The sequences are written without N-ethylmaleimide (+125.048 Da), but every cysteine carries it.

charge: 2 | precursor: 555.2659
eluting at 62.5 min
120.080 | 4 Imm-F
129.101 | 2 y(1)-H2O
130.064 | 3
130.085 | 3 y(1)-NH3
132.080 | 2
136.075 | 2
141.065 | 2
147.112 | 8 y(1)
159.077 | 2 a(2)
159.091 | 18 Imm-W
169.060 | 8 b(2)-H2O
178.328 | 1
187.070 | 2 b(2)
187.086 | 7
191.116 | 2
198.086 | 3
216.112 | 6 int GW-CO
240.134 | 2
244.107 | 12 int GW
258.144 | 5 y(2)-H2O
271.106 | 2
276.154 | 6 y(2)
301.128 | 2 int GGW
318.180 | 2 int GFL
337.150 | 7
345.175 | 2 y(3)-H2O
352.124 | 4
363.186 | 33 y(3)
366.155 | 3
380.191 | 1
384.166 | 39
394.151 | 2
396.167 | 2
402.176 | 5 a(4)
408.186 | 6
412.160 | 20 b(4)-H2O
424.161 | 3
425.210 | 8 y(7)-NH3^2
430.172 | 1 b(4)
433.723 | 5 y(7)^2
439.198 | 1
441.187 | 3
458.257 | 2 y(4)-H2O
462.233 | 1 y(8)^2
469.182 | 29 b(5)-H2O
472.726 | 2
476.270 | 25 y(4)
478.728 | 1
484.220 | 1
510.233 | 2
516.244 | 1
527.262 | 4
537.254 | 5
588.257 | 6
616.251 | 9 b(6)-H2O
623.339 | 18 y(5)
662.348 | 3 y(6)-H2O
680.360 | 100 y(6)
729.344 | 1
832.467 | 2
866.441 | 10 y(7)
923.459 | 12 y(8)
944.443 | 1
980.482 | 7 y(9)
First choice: EGGWGFLSEK, near certain, 99%
Elemental formula: C51H72N12O16
Calculated mass: 1108.5189 Da
Bonds covered: 9 of 9
Observed mass: 1108.517 Da

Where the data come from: Species in the dataset: Yarrowia lipolytica and Rhodotorula toruloides. Sample conditions: strain: IFO0880; material: cells; method: label-free data-dependent acquisition, Orbitrap Fusion Lumos. The digest was prepared with trypsin. Acquired with HCD fragmentation.